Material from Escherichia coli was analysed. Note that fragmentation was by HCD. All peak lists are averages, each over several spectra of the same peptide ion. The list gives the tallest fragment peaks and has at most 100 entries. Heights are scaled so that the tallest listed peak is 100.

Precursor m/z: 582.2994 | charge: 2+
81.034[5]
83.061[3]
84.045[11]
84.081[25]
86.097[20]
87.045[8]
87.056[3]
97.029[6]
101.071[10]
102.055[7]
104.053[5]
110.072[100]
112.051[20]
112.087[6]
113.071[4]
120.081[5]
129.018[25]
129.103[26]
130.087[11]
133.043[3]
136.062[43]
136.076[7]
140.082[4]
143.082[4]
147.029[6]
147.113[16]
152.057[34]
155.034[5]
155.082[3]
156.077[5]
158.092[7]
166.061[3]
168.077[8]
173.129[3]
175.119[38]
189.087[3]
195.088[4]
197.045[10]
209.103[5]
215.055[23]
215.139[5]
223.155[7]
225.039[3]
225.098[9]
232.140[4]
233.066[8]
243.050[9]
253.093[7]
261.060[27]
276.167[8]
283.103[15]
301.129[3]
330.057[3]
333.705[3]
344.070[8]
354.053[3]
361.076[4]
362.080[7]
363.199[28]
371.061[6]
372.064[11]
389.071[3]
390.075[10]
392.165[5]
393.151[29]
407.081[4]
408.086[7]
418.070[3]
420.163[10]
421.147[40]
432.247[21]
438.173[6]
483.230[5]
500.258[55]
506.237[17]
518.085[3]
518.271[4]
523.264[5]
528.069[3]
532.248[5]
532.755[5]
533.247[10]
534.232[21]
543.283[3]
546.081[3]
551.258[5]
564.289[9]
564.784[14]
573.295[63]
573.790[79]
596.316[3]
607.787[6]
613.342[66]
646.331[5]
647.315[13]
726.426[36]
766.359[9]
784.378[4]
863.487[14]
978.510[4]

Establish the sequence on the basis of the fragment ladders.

Precursor (2+) at m/z 582.2994: neutral mass 1162.584 Da.

y fragments, read from the C-terminus, starting with one water and one proton (19.018):
y1 175.119: +156.101 = R
y2 276.167: +101.048 = T
y3 363.199: +87.032 = S
y4 500.258: +137.059 = H
y5 613.342: +113.084 = L/I
y6 726.426: +113.084 = L/I
y7 863.487: +137.061 = H
y8 978.510: +115.023 = D
Remaining mass between the last y ion and MH+: 185.08 = a gap that could be A + N, or G + Q

b ions in order from the N-terminus, measured from a proton (1.007):
b(n) 438.173: +437.166 = a stretch of undetermined residues
b(n) 551.258: +113.085 = L/I

That gives [185.08]DHLLHSTR; these steps do not settle the rest. L is written for L/I.

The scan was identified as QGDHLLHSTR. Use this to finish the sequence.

185.08: QG, 185.080 by calculation
Its calculated mass is 1162.584 Da, and the precursor gives 1162.584.

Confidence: high, 99%
Marked peaks:
- immonium Q-NH3, 84.05
- immonium L/I, 86.10
- a1, 101.07
- immonium H, 110.07
- immonium R-NH3, 112.09
- a2, 158.09
- b2-H2O, 168.08
- y1, 175.12
- internal ST, 189.09
- internal HS, 225.10
- internal DH, 253.09
- y2, 276.17
- b3-H2O, 283.10
- y3, 363.20
- b4-H2O, 420.16
- b4-NH3, 421.15
- y7²⁺, 432.25
- b4, 438.17
- y4-NH3, 483.23
- y4, 500.26
- y9²⁺, 518.27
- a5, 523.26
- b5-H2O, 533.25
- b5-NH3, 534.23
- b5, 551.26
- prec-H2O²⁺, 573.30
- prec-NH3²⁺, 573.79
- y5-NH3, 596.32
- y5, 613.34
- b6-H2O, 646.33
- b6-NH3, 647.32
- y6, 726.43
- b7-NH3, 784.38
- y7, 863.49
- y8, 978.51